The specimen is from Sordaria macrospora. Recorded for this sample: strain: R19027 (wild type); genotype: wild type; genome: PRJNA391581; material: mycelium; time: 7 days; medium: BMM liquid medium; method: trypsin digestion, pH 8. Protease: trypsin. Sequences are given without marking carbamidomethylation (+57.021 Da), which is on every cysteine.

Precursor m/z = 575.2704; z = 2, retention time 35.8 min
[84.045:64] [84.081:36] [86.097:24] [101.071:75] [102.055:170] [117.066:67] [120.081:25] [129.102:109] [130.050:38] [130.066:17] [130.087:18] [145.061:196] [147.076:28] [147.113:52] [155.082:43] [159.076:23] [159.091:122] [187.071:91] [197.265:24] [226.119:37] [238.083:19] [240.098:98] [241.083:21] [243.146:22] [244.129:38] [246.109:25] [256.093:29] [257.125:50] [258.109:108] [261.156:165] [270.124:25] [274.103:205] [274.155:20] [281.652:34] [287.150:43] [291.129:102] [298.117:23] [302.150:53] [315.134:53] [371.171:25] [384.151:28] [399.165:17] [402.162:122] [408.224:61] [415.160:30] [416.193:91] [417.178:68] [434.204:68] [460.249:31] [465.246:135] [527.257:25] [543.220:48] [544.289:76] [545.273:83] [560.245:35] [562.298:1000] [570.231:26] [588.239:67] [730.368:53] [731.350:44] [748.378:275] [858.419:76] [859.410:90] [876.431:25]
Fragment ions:
147.113  y(1) +K
261.156  y(2) +N
408.224  y(3) +F
465.246  y(4) +G
562.298  y(5) +P
281.652  y(5)^2
748.378  y(6) +W
876.431  y(7) +Q
145.061  b(2) +SG
274.103  b(3) +E
402.162  b(4) +Q
588.239  b(5) +W
129.102  y(1)-H2O
130.087  y(1)-NH3
243.146  y(2)-H2O
244.129  y(2)-NH3
545.273  y(5)-NH3
731.350  y(6)-NH3
859.410  y(7)-NH3
256.093  b(3)-H2O
384.151  b(4)-H2O
570.231  b(5)-H2O
117.066  a(2)
246.109  a(3)
560.245  a(5)
155.082  internal PG
159.076  internal GE-CO
187.071  internal GE
240.098  internal EQ-H2O
258.109  internal EQ
302.150  internal PGF
416.193  internal PGFN
84.045  imm. E-H2O
84.081  imm. K-NH3
101.071  imm. Q
102.055  imm. E
120.081  imm. F
159.091  imm. W
Putative IDs:
1. SGEQWPGFNK (confidence 99%)
Modified residues: none
Chemical formula: C52H72N14O16
Calculated monoisotopic mass: 1148.5251 Da
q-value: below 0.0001
Source protein: Adhesin domain-containing protein (SMACR_02321, A0A8S8ZZW6)
Residues: 766-775
Order not shown by the fragments: S1-G2